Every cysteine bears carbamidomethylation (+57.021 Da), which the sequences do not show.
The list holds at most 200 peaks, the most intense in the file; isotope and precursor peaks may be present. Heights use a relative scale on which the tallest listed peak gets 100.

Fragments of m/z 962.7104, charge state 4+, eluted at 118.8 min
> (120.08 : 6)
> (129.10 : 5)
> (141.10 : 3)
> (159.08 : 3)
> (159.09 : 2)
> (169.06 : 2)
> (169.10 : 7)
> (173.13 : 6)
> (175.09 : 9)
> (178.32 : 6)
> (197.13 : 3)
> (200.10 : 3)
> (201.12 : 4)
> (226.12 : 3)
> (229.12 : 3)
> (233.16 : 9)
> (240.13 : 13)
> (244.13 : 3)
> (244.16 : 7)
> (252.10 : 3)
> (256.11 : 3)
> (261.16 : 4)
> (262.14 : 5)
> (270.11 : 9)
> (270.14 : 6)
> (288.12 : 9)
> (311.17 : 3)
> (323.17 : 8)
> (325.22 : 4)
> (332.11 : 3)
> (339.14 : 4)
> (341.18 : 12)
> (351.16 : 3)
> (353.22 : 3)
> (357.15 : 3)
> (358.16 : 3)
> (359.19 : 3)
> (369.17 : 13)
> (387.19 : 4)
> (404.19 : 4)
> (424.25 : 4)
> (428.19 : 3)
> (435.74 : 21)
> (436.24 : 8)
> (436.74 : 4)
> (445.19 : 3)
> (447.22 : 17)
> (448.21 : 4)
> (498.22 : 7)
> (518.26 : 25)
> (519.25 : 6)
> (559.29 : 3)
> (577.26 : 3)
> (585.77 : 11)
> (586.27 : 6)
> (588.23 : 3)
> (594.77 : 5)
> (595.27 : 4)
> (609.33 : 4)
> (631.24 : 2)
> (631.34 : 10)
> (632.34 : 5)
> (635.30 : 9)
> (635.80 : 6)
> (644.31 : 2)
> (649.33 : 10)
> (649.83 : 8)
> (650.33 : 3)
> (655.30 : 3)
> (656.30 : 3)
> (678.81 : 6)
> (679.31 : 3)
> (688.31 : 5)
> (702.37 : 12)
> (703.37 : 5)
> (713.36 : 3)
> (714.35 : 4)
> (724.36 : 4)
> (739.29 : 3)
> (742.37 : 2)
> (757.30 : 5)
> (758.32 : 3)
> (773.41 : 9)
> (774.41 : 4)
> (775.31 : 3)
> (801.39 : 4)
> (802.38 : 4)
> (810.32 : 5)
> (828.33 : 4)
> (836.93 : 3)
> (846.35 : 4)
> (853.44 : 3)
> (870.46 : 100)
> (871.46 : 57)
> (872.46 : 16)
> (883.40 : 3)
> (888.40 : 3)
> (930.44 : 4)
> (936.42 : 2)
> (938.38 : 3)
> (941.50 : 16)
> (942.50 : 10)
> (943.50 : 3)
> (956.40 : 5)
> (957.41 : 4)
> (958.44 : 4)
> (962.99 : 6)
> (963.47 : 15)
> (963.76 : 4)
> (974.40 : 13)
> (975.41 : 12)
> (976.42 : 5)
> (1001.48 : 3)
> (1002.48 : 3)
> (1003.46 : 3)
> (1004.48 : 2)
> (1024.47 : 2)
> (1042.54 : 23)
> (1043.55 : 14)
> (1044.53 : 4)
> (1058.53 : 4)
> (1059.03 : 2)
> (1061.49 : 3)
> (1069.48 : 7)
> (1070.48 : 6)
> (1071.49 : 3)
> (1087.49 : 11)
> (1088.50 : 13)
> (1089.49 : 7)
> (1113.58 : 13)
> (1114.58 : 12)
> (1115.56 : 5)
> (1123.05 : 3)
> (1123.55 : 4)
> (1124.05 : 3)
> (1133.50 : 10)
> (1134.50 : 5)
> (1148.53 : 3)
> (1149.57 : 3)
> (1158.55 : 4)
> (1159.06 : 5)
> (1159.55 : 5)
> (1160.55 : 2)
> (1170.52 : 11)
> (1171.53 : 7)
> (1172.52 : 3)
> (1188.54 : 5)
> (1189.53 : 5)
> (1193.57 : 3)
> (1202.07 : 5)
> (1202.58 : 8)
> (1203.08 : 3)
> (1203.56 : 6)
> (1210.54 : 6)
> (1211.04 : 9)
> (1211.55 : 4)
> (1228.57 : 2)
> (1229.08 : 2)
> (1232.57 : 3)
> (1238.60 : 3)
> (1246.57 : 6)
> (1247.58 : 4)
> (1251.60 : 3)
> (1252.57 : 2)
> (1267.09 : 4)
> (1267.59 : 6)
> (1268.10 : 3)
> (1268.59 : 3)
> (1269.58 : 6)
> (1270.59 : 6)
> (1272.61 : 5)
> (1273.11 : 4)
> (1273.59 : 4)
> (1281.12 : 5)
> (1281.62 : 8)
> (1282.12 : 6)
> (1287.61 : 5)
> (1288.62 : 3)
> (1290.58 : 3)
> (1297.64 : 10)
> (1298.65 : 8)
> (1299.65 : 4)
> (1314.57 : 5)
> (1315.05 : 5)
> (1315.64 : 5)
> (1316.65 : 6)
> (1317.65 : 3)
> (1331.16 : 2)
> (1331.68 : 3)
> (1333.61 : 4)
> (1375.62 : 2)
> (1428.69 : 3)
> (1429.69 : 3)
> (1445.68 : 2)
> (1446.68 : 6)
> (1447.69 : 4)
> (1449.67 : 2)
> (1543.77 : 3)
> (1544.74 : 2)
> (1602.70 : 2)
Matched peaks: y9 (870.46), y9 iso1 (871.46), y5 (518.26), y11 (1042.54), y9(2+) (435.74), y4 (447.22), y10 (941.50), y9 iso2 (872.46), y11 iso1 (1043.55), b10 (974.40), b4-18 (369.17), b11 iso1 (1088.50), APA internal (240.13), y12 (1113.58), ATAP internal (341.18), y12 iso1 (1114.58), y7 (702.37), b10 iso1 (975.41), b12-18 (1170.52), b11 (1087.49), y13-18(2+) (649.33), y10 iso1 (942.50), y13-18 (1297.64), y6 (631.34), b3 (288.12), y8 (773.41), b24(2+) iso1 (1211.04), b3-18 (270.11), y25(2+) iso1 (1281.62), y23(2+) iso1 (1202.58), y13-18 iso1 (1298.65), y13-18(2+) iso1 (649.83), y9(2+) iso1 (436.24), b11-18 (1069.48), b5-18 (498.22), b12-18 iso1 (1171.53), b11 iso2 (1089.49), AP internal (169.10), y13 iso1 (1316.65), b24(2+) (1210.54), b25(2+) iso1 (1267.59), TV-28 internal (173.13), b11-18 iso1 (1070.48), y25(2+) iso2 (1282.12), b13-18 (1269.58), TAP internal (270.14), b13-18 iso1 (1270.59), b12 (1188.54), y1-18 (129.10), y23(2+) (1202.07), y13 (1315.64), y25-17(2+) (1272.61), b13 (1287.61), b12 iso1 (1189.53), b10-18 (956.40), y2 (262.14), y25(2+) (1281.12), b10 iso2 (976.42), y6 iso1 (632.34), y7 iso1 (703.37), b8-18 (757.30), y21(2+) iso1 (1123.55), b25(2+) (1267.09), y25-17(2+) iso1 (1273.11), PAAIA internal (424.25), TV internal (201.12), y8 iso1 (774.41), b9 (846.35), y13-18 iso2 (1299.65), b4 (387.19), b9-18 (828.33), y20(2+) (1058.53), b10-18 iso1 (957.41), b24(2+) iso2 (1211.55), y9(2+) iso2 (436.74), AP-28 internal (141.10), b11-18 iso2 (1071.49), y23(2+) iso2 (1203.08), b8 (775.31), y21(2+) iso2 (1124.05), b12-18 iso2 (1172.52), PAAI internal (353.22), y9-17 (853.44), y13 iso2 (1317.65), y21(2+) (1123.05), y23-17(2+) (1193.57), y13-18(2+) iso2 (650.33), ESD internal (332.11), a2 (159.08), AQ internal (200.10), b25(2+) iso3 (1268.59), b13 iso1 (1288.62), y22-18(2+) (1149.57), DEI internal (358.16), VE internal (229.12), y10 iso2 (943.50), APAA internal (311.17), TVED internal (445.19), b25(2+) iso2 (1268.10), y15 (1543.77), y2-18 (244.13), b2-18 (169.06), b15 (1445.68), immonium W (159.09), y20(2+) iso1 (1059.03)
Best match: EGTVEDGSAQITVSASAESDEIKDLW[+15.9949]ATAPAAIAGQDK
Certainty: 85%
Close rivals: none of these (15%)
Calculated monoisotopic mass: 3846.8283 Da; Error: -4.1 ppm; Bond coverage: 24 of 37; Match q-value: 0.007; Order not fixed by the main ion series: E1-T3, E5-S8, S14-A15, S16-A17, S19-K23, G35-Q36, D37-K38

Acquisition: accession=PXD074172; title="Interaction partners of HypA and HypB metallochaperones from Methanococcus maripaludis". Biological source: Methanococcus maripaludis. The study identifies proteins that interact with the nickel metallochaperones HypA and HypB in the methanogen Methanococcus maripaludis. Strep-tagged HypA or HypB was overexpressed in M. maripaludis and affinity purified, and co-purifying proteins were identified by LC-MS/MS. Digestion protease: trypsin. Acquired on Orbitrap Fusion Lumos.